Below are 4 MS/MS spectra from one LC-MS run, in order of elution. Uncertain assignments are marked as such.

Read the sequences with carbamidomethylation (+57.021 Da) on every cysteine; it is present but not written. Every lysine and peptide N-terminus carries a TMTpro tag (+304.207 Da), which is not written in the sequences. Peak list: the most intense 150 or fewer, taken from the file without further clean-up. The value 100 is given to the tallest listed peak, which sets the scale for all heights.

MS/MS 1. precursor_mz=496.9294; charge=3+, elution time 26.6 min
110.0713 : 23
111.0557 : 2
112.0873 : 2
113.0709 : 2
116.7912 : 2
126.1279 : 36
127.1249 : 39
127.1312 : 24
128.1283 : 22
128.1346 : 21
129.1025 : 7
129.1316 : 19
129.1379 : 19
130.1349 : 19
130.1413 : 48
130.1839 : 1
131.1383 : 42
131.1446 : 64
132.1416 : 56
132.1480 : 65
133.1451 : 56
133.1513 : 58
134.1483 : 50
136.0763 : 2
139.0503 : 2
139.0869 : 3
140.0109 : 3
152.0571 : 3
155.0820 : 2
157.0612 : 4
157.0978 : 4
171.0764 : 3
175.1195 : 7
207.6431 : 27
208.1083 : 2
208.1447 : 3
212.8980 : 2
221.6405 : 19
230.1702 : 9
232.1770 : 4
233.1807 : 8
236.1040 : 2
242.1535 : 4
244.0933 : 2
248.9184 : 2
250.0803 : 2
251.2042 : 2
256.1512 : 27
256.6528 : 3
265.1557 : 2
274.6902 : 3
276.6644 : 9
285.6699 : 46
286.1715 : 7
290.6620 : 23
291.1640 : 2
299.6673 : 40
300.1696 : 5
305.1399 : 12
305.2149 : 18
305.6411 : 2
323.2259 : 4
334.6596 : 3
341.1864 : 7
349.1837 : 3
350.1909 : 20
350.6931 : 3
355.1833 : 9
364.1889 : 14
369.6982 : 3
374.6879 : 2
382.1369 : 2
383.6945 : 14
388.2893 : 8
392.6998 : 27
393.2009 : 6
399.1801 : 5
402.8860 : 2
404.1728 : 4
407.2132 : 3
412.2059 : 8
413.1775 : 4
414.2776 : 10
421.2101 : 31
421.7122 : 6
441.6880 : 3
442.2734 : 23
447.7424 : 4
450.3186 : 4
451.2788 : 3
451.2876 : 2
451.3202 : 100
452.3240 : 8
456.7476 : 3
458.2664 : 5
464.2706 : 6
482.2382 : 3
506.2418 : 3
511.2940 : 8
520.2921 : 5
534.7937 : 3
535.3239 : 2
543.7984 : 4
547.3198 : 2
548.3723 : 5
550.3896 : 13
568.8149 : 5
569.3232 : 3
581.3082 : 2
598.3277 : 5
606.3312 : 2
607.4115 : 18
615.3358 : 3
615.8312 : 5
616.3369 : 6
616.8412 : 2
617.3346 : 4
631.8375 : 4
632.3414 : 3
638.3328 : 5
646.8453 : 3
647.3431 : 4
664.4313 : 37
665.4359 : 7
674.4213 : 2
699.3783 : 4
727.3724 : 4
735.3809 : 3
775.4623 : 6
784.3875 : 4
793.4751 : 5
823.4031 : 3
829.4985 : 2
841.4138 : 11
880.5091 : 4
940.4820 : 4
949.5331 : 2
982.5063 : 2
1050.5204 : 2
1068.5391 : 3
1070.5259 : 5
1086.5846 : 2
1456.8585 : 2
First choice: HS[+79.9663]SEGGVK
Confidence: 98%
Modified residues: phosphorylation on S2
Molecular formula: C48[13C]14H104N13[15N]4O22P
Precursor error: +2.2 ppm
Explained intensity: 73%
Backbone bonds with an ion: 7 of 7
From protein: Protein THEMIS2 (THEMIS2, Q5TEJ8)
Residues: 566-573
What each peak is: 451.3202 = y1; 132.1480 = reporter; 131.1446 = reporter; 133.1513 = reporter; 133.1451 = reporter; 132.1416 = reporter; 134.1483 = reporter; 130.1413 = reporter; 131.1383 = reporter; 299.6673 = b3-98^2; 127.1249 = reporter; 664.4313 = y4; 126.1279 = reporter; 421.2101 = b6-98^2; 256.1512 = b2-98^2; 392.6998 = b5-98^2; 127.1312 = reporter; 442.2734 = b1; 110.0713 = H immonium; 128.1283 = reporter; 128.1346 = reporter; 129.1379 = reporter; 130.1349 = reporter; 129.1316 = reporter; 221.6405 = b1^2; 607.4115 = y3; 305.2149 = cleaved tag; 364.1889 = b4-98^2; 550.3896 = y2; 305.1399 = b2^2; 841.4138 = b6-98; 414.2776 = a1; 452.3240 = y1 iso1; 511.2940 = b2-98; 129.1025 = GV-28 internal; 665.4359 = y4 iso1; 393.2009 = b5-98^2 iso1; 464.2706 = precursor-98^3; 775.4623 = y5-18; 421.7122 = b6-98^2 iso1; 598.3277 = b3-98; 793.4751 = y5; 300.1696 = b3-98^2 iso1; 940.4820 = b7-98; 727.3724 = b4-98; 880.5091 = y6; 157.0978 = GV internal; 404.1728 = b4-18^2; 413.1775 = b4^2; 784.3875 = b5-98; 256.6528 = b2-98^2 iso1; 441.6880 = b5^2; 949.5331 = y7-98; 244.0933 = EGG internal; 305.6411 = b2^2 iso1

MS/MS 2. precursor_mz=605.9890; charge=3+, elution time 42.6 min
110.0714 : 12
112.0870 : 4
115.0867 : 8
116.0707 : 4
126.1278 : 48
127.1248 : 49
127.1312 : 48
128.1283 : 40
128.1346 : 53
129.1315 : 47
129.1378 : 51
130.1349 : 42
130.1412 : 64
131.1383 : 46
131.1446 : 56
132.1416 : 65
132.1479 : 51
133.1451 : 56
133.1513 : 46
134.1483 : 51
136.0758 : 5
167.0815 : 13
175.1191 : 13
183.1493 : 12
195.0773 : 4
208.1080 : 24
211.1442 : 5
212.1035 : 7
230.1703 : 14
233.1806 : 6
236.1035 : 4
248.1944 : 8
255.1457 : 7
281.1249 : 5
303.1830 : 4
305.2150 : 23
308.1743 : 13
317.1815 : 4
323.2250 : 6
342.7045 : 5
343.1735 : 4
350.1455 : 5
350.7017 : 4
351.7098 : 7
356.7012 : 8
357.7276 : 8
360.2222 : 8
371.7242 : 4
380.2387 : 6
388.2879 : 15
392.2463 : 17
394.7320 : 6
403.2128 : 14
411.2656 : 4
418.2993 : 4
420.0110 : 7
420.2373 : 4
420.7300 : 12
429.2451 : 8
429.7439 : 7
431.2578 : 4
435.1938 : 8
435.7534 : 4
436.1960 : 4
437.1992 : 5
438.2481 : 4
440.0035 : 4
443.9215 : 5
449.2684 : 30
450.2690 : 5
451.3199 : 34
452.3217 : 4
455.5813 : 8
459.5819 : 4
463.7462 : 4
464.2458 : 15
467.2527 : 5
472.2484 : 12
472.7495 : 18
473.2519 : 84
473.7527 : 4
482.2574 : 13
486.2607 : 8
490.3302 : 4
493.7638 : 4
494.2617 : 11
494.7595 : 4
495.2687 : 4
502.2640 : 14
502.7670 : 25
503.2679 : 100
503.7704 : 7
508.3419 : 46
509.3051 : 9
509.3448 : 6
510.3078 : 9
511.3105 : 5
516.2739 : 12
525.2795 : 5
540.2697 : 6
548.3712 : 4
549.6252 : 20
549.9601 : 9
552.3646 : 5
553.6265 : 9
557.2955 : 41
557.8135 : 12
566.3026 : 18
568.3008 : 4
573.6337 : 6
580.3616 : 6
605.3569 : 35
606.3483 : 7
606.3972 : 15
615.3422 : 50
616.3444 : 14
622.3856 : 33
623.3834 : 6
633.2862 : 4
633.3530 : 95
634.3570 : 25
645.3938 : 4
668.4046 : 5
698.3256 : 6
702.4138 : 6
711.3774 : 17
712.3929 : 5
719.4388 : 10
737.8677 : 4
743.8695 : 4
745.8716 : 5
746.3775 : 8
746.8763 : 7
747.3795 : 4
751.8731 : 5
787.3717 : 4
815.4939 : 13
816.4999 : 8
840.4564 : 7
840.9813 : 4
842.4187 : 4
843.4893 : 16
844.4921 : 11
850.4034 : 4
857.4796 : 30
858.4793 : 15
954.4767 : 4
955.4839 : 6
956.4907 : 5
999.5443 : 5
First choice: SGPSPLSS[+79.9663]PNGK
Confidence: 90%
Other contenders: SGPSPLS[+79.9663]SPNGK [10%]
The doubt is over which residue is modified.
Modified residues: phosphorylation on S8
Molecular formula: C63[13C]14H129N16[15N]4O27P
Precursor error: +1.5 ppm
Explained intensity: 57%
Backbone bonds with an ion: 8 of 11
From protein: Ankyrin repeat domain-containing protein 17 (ANKRD17, O75179)
Residues: 1693-1704
What each peak is for the leading candidate: 633.3530 = b4; 132.1416 = reporter; 130.1412 = reporter; 131.1446 = reporter; 133.1451 = reporter; 128.1346 = reporter; 129.1378 = reporter; 132.1479 = reporter; 134.1483 = reporter; 615.3422 = b4-18; 127.1248 = reporter; 127.1312 = reporter; 126.1278 = reporter; 129.1315 = reporter; 133.1513 = reporter; 508.3419 = y2; 131.1383 = reporter; 130.1349 = reporter; 128.1283 = reporter; 605.3569 = a4; 451.3199 = y1; 622.3856 = y3; 449.2684 = b2; 634.3570 = b4 iso1; 305.2150 = cleaved tag; 392.2463 = b1; 843.4893 = b6; 616.3444 = b4-18 iso1; 815.4939 = a6; 482.2574 = PSPLS internal; 844.4921 = b6 iso1; 719.4388 = y4; 816.4999 = a6 iso1; 360.2222 = y4^2; 351.7098 = y4-17^2; 623.3834 = y3 iso1; 702.4138 = y4-17; 509.3448 = y2 iso1; 394.7320 = y5-98^2; 450.2690 = b2 iso1; 999.5443 = b8-98; 712.3929 = b5-18; 490.3302 = y2-18; 452.3217 = y1 iso1; 431.2578 = b2-18; 303.1830 = y3-17^2; 438.2481 = y6-98^2

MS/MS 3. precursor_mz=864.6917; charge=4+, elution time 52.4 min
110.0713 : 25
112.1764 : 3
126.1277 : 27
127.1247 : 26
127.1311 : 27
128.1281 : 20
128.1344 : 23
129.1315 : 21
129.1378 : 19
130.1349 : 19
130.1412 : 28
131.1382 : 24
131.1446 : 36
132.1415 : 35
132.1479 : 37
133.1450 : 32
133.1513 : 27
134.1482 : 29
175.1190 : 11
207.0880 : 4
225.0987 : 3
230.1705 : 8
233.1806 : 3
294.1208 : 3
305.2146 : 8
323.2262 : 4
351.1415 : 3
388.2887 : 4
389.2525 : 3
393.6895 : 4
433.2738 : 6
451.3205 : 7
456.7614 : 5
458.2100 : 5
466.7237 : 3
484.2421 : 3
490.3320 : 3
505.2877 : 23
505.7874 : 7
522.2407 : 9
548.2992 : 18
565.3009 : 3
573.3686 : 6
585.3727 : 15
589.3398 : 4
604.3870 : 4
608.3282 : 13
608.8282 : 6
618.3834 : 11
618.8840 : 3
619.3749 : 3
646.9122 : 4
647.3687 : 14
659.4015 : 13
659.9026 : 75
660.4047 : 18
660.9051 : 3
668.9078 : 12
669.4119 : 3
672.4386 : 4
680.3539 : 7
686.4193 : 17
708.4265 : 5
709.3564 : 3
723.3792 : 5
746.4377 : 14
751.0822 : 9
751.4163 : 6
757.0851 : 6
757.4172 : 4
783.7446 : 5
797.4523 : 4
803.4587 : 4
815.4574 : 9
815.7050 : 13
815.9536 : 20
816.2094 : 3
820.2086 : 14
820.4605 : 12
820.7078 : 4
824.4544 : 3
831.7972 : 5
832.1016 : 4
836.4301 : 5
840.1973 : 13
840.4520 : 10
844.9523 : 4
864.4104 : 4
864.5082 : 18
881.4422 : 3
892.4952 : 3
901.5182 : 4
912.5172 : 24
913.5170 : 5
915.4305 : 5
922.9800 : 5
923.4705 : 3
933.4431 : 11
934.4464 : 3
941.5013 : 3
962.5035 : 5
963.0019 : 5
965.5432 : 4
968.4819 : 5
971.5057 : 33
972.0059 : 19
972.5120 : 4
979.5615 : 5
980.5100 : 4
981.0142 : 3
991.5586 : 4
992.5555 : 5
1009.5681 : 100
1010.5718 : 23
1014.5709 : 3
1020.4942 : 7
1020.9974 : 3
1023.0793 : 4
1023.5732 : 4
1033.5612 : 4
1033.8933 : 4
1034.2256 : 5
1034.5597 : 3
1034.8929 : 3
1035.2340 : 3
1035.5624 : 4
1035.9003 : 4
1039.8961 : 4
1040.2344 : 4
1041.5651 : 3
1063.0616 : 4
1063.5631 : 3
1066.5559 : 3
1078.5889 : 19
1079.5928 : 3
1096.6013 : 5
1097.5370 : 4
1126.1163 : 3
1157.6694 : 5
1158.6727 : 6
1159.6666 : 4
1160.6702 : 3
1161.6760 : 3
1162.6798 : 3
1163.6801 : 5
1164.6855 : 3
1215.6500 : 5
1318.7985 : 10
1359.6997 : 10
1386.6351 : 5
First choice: QDVVGKT[+79.9663]PPSTTVGSHS[+79.9663]PPETPVLTR
Confidence: 98%
Modified residues: phosphorylation on T7 and phosphorylation on S17
Molecular formula: C132[13C]14H243N35[15N]4O52P2
Precursor error: -0.5 ppm
Explained intensity: 73%
Backbone bonds with an ion: 14 of 25
From protein: MYND-type zinc finger-containing chromatin reader ZMYND8 (ZMYND8, Q9ULU4)
Residues: 740-765
What each peak is: 1009.5681 = y9; 659.9026 = b7-98^2; 132.1479 = reporter; 131.1446 = reporter; 132.1415 = reporter; 971.5057 = y19-98^2; 133.1450 = reporter; 134.1482 = reporter; 130.1412 = reporter; 127.1311 = reporter; 133.1513 = reporter; 126.1277 = reporter; 127.1247 = reporter; 110.0713 = H immonium; 912.5172 = y8; 131.1382 = reporter; 1010.5718 = y9 iso1; 128.1344 = reporter; 505.2877 = y9^2; 129.1315 = reporter; 128.1281 = reporter; 972.0059 = y19-98^2 iso1; 1078.5889 = y10-98; 129.1378 = reporter; 130.1349 = reporter; 548.2992 = b2; 660.4047 = b7-98^2 iso1; 686.4193 = y6; 585.3727 = y5; 647.3687 = b3; 746.4377 = b4; 608.3282 = y11-98^2; 840.1973 = precursor-98^4; 175.1190 = y1; 618.3834 = b6^2; 1318.7985 = b7-98; 840.4520 = b10-18^2; 1359.6997 = y13-98; 815.4574 = y7; 305.2146 = cleaved tag; 1020.4942 = y19^2; 505.7874 = y9^2 iso1; 680.3539 = y13-98^2; 433.2738 = b1; 608.8282 = y11-98^2 iso1; 992.5555 = y9-18 iso1; 1215.6500 = y11-98; 708.4265 = b8-98^2; 922.9800 = y18-98^2; 913.5170 = y8 iso1; 456.7614 = y8^2; 979.5615 = b14-98^2; 991.5586 = y9-18; 901.5182 = b12-98^2; 972.5120 = y19-98^2 iso2; 1023.0793 = b15-98^2; 207.0880 = SH-18 internal; 803.4587 = b5; 797.4523 = y7-18; 1023.5732 = b15-98^2 iso1; 1063.0616 = b15-18^2; 1020.9974 = y19^2 iso1; 1079.5928 = y10-98 iso1; 484.2421 = PPSTT internal; 618.8840 = b6^2 iso1; 1063.5631 = b15-18^2 iso1; 389.2525 = y3; 941.5013 = b12-18^2; 619.3749 = a3; 660.9051 = b7-98^2 iso2; 225.0987 = SH internal; 490.3320 = GK internal

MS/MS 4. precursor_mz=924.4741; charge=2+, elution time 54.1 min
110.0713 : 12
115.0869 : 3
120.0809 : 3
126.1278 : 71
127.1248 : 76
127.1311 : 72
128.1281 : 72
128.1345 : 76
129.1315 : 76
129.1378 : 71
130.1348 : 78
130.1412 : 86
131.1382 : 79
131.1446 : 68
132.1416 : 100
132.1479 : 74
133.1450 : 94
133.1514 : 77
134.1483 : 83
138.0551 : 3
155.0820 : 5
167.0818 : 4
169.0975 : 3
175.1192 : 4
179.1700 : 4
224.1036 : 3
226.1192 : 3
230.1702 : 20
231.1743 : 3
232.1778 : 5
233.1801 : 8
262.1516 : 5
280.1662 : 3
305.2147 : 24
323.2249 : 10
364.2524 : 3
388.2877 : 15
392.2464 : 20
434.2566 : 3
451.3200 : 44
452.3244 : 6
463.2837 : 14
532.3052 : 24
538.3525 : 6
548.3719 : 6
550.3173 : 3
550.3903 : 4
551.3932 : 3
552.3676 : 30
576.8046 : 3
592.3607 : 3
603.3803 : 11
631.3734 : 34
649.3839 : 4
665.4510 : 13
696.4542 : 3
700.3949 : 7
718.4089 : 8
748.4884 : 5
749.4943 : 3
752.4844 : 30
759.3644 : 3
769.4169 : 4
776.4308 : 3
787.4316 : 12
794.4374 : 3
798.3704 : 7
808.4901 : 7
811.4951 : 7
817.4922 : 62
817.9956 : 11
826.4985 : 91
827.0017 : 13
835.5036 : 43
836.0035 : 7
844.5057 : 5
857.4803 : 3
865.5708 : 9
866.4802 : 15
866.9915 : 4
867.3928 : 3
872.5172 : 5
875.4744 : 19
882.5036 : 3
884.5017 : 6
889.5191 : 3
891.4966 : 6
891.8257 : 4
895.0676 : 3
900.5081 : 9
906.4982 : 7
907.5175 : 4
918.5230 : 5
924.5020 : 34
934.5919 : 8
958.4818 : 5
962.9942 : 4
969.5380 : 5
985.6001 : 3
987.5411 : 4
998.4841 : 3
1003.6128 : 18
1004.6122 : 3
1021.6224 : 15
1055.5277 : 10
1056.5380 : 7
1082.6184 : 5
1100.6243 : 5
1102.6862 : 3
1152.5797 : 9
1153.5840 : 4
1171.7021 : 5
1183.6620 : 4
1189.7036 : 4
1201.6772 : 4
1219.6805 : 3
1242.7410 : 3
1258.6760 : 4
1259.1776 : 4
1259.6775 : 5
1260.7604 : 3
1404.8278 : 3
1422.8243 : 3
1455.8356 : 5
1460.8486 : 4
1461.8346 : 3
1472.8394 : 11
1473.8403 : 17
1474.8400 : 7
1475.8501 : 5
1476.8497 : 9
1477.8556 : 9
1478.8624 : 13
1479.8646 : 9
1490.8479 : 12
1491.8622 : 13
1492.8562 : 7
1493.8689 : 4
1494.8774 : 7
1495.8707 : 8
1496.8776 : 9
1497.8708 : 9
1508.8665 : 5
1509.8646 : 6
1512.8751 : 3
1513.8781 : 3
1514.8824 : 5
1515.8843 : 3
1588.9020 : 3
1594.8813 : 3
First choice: SAS[+79.9663]VSS[+79.9663]ISLTK
Confidence: 75%
Other contenders: SASVS[+79.9663]S[+79.9663]ISLTK [20%]
The doubt is over which residue is modified.
From protein: Son of sevenless homolog 1 (SOS1, Q07889)
Residues: 1132-1142
What each peak is for the leading candidate: 132.1416 = reporter; 133.1450 = reporter; 130.1412 = reporter; 134.1483 = reporter; 131.1382 = reporter; 130.1348 = reporter; 133.1514 = reporter; 129.1315 = reporter; 128.1345 = reporter; 127.1248 = reporter; 132.1479 = reporter; 127.1311 = reporter; 128.1281 = reporter; 129.1378 = reporter; 126.1278 = reporter; 131.1446 = reporter; 451.3200 = y1; 631.3734 = b4-98; 552.3676 = y2; 752.4844 = y4; 532.3052 = b3-98; 305.2147 = cleaved tag; 392.2464 = b1; 1021.6224 = y7-98; 463.2837 = b2; 665.4510 = y3; 865.5708 = y5; 934.5919 = y6-98; 718.4089 = b5-98; 798.3704 = b5-18; 452.3244 = y1 iso1; 364.2524 = a1; 998.4841 = b7-98

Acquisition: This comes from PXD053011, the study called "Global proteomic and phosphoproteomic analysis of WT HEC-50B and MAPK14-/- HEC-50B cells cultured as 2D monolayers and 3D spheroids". Sample species: Homo sapiens. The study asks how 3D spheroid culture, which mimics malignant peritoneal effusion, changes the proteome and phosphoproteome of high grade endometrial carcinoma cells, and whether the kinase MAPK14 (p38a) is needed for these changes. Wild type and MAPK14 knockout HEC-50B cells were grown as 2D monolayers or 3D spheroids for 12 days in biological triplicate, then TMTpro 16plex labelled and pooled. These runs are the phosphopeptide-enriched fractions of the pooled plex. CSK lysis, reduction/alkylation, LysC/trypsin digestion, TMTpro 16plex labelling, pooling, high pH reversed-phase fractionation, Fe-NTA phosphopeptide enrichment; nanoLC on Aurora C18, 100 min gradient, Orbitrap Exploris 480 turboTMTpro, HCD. Experimental condition: strain: HEC-50B; material: cells; time: 12 days culture; extract: phosphopeptides (Fe-NTA enrichment); mixed conditions: wild type and MAPK14 knockout, 2D monolayer and 3D spheroid; fraction: 3. For digestion, trypsin was used. The instrument in this experiment was Orbitrap Exploris 480; ions were fragmented by HCD.